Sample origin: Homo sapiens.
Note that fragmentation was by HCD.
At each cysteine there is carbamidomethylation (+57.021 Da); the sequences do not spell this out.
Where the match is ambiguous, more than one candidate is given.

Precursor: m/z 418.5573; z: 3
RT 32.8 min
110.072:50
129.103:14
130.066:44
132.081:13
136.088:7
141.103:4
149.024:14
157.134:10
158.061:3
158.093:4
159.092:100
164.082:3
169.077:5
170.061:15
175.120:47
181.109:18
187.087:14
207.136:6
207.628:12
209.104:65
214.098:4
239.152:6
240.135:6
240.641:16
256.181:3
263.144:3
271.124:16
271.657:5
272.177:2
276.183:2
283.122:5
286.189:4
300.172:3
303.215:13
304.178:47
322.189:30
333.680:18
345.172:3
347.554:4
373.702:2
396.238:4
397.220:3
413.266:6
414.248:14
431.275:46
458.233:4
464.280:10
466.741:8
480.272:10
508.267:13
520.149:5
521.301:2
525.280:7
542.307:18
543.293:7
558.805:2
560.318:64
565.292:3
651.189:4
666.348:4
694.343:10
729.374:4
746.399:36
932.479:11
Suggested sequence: HAIWWEQKR
How sure: secure, 99%
Monoisotopic mass: 1252.6465 Da
Share of listed intensity explained: 70%
Bonds covered: 8 of 8
Taxon: Homo sapiens
Observed mass: 1252.650 Da
Order not fixed by the main ion series: none
Annotation:
| m/z | ion |
|---|---|
| 159.092 | immonium W |
| 209.104 | b_2+ |
| 560.318 | y_4+ |
| 110.072 | immonium H |
| 175.120 | y_1+ |
| 304.178 | b_3-H2O+ |
| 431.275 | y_3+ |
| 746.399 | y_5+ |
| 322.189 | b_3+ |
| 181.109 | a_2+ |
| 542.307 | y_4-H2O+ |
| 414.248 | y_3-NH3+ |
| 303.215 | y_2+ |
| 508.267 | b_4+ |
| 207.628 | y_3-NH3++ |
| 932.479 | y_6+ |
| 694.343 | b_5+ |
| 480.272 | a_4+ |
| 466.741 | y_6++ |
| 543.293 | y_4-NH3+ |
| 413.266 | y_3-H2O+ |
| 271.657 | y_4-H2O++ |
| 158.093 | y_1-NH3+ |
| 729.374 | y_5-NH3+ |
| 458.233 | y_6-NH3++ |
| 286.189 | y_2-NH3+ |
| 300.172 | int IW |
| 373.702 | y_5++ |
| 272.177 | int IW-CO |
| 558.805 | y_8++ |